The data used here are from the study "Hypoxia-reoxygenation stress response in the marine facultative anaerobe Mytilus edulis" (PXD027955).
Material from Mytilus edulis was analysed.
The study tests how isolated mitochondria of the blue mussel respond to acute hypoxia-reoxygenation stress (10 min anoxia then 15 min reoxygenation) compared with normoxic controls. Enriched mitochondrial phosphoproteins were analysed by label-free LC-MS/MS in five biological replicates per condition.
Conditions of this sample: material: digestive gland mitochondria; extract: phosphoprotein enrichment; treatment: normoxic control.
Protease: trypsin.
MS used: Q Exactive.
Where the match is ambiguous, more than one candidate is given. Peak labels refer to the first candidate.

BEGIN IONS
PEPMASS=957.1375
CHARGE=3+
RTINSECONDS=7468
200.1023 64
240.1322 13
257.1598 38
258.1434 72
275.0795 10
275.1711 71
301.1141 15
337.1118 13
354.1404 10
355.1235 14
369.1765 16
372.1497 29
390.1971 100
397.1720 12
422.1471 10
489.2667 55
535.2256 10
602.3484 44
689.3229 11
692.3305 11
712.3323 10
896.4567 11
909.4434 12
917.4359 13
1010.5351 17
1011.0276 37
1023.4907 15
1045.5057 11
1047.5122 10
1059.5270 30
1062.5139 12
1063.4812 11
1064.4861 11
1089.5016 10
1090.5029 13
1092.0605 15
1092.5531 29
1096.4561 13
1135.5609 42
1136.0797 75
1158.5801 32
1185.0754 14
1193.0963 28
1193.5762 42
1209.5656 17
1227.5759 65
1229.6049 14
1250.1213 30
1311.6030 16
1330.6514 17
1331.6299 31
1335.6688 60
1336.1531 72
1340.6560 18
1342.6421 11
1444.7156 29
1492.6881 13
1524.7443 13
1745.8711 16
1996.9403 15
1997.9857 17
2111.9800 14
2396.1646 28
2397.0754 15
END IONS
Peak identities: y2 (275.17) | y3 (390.20) | y4 (489.27) | y5 (602.35) | y7 (909.44) | y8 (1023.49) | y10 (1227.58) | y11 (1340.66) | y17++ (1010.54) | y18++ (1092.06) | y19++ (1135.56) | y20++ (1193.10) | y23++ (1335.67) | b2 (200.10) | b4 (372.15) | b10 (1063.48) | y2-H2O (257.16) | y2-NH3 (258.14) | y10-H2O (1209.57) | b4-H2O (354.14) | b4-NH3 (355.12) | b13-H2O++ (692.33) | internal-NC(cam) (275.08) | internal-QGD (301.11) | internal-FNC(cam) (422.15) | b10 isotope (1064.49) | y18++ isotope (1092.55)
Interpretation: AQGDLDSYGRPQLQIGFNC(cam)FLVDQK
Estimated confidence: 99%
Theoretical neutral mass: 2868.3865 Da
Precursor error: +1.5 ppm
Backbone bonds with an ion: 15 of 24
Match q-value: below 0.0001
Observed mass: 2868.391 Da